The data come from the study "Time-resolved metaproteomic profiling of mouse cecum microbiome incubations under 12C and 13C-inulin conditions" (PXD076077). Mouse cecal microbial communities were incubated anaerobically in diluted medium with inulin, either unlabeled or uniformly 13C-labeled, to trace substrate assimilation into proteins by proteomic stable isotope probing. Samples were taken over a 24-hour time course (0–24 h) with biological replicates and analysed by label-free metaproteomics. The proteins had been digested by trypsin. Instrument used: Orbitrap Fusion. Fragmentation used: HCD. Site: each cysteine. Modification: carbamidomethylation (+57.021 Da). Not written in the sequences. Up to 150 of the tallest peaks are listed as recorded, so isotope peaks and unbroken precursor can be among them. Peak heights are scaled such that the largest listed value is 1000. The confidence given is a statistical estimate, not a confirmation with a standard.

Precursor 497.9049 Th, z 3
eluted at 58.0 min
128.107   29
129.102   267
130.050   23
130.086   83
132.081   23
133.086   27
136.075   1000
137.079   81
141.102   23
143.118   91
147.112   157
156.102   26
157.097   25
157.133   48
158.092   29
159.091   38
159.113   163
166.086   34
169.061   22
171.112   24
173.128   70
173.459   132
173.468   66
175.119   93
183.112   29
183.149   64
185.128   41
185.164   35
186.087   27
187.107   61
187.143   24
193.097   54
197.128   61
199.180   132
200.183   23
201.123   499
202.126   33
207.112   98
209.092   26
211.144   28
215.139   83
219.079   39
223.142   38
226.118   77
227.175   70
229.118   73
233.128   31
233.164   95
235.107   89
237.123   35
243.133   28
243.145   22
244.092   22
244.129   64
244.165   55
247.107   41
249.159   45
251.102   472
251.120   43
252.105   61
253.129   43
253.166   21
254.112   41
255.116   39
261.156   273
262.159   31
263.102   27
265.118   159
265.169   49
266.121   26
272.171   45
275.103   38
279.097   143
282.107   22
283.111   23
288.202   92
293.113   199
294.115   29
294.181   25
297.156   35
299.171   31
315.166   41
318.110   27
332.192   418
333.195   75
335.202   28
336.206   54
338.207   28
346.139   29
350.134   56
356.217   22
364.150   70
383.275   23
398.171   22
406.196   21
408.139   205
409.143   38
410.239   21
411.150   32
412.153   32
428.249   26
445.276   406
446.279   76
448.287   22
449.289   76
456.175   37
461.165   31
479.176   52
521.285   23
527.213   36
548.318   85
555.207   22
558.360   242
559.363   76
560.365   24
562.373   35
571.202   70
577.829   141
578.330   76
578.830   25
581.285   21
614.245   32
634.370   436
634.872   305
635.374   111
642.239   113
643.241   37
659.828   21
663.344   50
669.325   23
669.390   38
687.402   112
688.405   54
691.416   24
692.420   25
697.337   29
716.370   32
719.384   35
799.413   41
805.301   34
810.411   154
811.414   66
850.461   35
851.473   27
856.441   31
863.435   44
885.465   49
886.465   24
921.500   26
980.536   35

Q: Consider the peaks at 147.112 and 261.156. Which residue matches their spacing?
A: The separation is 114.044, consistent with asparagine (N) at residue mass 114.043.

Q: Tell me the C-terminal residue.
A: Lysine (K)

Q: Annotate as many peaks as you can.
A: 147.112 -> y1 +K | 261.156 -> y2 +N | 332.192 -> y3 +A | 445.276 -> y4 +I | 223.142 -> y4++ | 558.360 -> y5 +I | 687.402 -> y6 +E | 850.461 -> y7 +Y | 921.500 -> y8 +A | 279.097 -> b2 +DY | 408.139 -> b3 +E | 571.202 -> b4 +Y | 642.239 -> b5 +A | 805.301 -> b6 +Y | 129.102 -> y1-H2O | 130.086 -> y1-NH3 | 243.145 -> y2-H2O | 244.129 -> y2-NH3 | 315.166 -> y3-NH3 | 428.249 -> y4-NH3 | 669.390 -> y6-H2O | 335.202 -> y6-H2O++ | 251.102 -> a2 | 614.245 -> a5 | 157.133 -> IA-CO internal | 158.092 -> AN-CO internal | 185.128 -> IA internal | 186.087 -> AN internal | 199.180 -> II-CO internal | 207.112 -> YA-CO internal | 215.139 -> EI-CO internal | 227.175 -> II internal | 235.107 -> YA internal | 243.133 -> EI internal | 265.118 -> YE-CO internal | 275.103 -> YE-H2O internal | 293.113 -> YE internal | 299.171 -> IAN internal | 338.207 -> EII-H2O internal | 346.139 -> EYA-H2O internal | 356.217 -> EII internal | 364.150 -> EYA internal | 398.171 -> YAY internal | 406.196 -> YEI internal | 456.175 -> YEY internal | 527.213 -> YEYA internal | 136.075 -> immonium Y | 137.079 -> immonium Y isotope | 200.183 -> II-CO internal isotope | 252.105 -> a2 isotope | 262.159 -> y2 isotope | 266.121 -> YE-CO internal isotope | 294.115 -> YE internal isotope | 333.195 -> y3 isotope | 409.143 -> b3 isotope | 446.279 -> y4 isotope | 559.363 -> y5 isotope | 560.365 -> y5 2nd isotope | 643.241 -> b5 isotope | 688.405 -> y6 isotope

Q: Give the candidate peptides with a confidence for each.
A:
1) DYEYAYEIIANK | secure, 99%